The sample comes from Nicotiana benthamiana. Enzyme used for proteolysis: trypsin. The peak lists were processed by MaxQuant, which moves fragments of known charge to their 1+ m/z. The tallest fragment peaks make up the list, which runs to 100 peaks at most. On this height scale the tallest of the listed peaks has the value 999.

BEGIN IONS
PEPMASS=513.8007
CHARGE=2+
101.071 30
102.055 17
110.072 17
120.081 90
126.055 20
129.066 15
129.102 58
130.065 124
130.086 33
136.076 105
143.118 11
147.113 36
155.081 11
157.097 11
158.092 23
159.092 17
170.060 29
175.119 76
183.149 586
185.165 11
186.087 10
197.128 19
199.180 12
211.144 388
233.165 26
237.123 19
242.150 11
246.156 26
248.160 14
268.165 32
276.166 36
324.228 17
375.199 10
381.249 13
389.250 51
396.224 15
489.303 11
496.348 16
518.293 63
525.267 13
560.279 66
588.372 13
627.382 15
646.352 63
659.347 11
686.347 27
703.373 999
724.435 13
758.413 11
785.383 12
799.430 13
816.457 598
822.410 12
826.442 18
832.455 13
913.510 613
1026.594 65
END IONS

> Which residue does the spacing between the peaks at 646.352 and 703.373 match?
The peaks are 57.021 apart, matching glycine (G) with residue mass 57.021.

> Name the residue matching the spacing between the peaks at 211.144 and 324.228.
A difference of 113.084 is observed; it matches leucine or isoleucine (L/I), residue mass 113.084.

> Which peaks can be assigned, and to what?
101.071 = imm Q | 102.055 = imm E | 158.092 = y1-NH3 | 175.119 = y1 | 183.149 = a2 | 186.087 = int(GQ) | 211.144 = b2 | 268.165 = int(PIG) | 276.166 = y2 | 324.228 = b3 | 381.249 = b4 | 389.250 = y3 | 396.224 = int(PIGQ) | 518.293 = y4 | 525.267 = int(PIGQE) | 646.352 = y5 | 686.347 = y6-NH3 | 703.373 = y6 | 799.430 = y7-NH3 | 816.457 = y7 | 913.510 = y8 | 1026.594 = precursor

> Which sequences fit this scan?
LPIGQELTR (confidence 99%)